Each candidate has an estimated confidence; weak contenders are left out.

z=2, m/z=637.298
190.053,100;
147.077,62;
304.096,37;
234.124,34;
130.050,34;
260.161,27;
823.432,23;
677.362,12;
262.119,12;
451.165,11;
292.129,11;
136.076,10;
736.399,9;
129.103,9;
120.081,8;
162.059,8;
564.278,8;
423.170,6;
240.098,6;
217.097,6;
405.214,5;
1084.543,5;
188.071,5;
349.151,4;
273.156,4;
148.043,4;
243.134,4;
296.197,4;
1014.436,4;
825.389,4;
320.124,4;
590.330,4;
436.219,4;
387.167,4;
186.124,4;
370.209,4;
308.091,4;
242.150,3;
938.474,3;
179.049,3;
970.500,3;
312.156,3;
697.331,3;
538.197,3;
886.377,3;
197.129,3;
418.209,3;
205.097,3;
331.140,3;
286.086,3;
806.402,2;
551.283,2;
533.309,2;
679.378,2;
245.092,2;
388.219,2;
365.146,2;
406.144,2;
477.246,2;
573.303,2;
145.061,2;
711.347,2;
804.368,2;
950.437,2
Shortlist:
1. [Acetyl]-M[Oxidation]NFSGKYQLQ [99%]
Formula: C56H84N14O18S; Intensity explained: 83%; Backbone bonds with an ion: 9 of 9; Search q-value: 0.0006; Source protein: Fatty acid-binding protein, liver (Fabp1, P12710); Location: 1-10; Species: Mus musculus; Measured neutral mass: 1272.581 Da
Assignments: 190.053 [b1], 147.077 [y1], 304.096 [b2], 234.124 [internal NF-CO], 130.050 [y1-NH3], 260.161 [y2], 823.432 [y7], 262.119 [internal NF], 451.165 [b3], 292.129 [internal YQ], 136.076 [imm(Y)], 736.399 [y6], 120.081 [imm(F)], 162.059 [a1], 423.170 [a3], 240.098 [b2-CH4SO], 405.214 [internal YQL], 1084.543 [y9], 349.151 [internal NFS], 273.156 [internal SGK], 243.134 [y2-NH3], 1014.436 [b8], 436.219 [internal SGKY], 387.167 [b3-CH4SO], 186.124 [internal GK], 370.209 [y3-H2O], 242.150 [y2-H2O], 970.500 [y8], 538.197 [b4], 886.377 [b7], 331.140 [internal NFS-H2O], 286.086 [b2-H2O], 806.402 [y7-NH3], 551.283 [y4], 533.309 [internal KYQL], 679.378 [y5], 388.219 [y3], 477.246 [internal GKYQ], 145.061 [internal SG], 950.437 [b8-CH4SO]

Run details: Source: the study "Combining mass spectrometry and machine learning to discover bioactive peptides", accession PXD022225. The biological source of the sample is Mus musculus. Heat-stabilized tissue extracted with 0.5% acetic acid or 6 M urea, 10 kDa MWCO filtration, C8 StageTips, no reduction/alkylation; nano-LC C18 160 min gradient on Q Exactive/QE HF, top6 HCD DDA. Prep note: protease digestion skipped. The spectra were recorded with HCD fragmentation.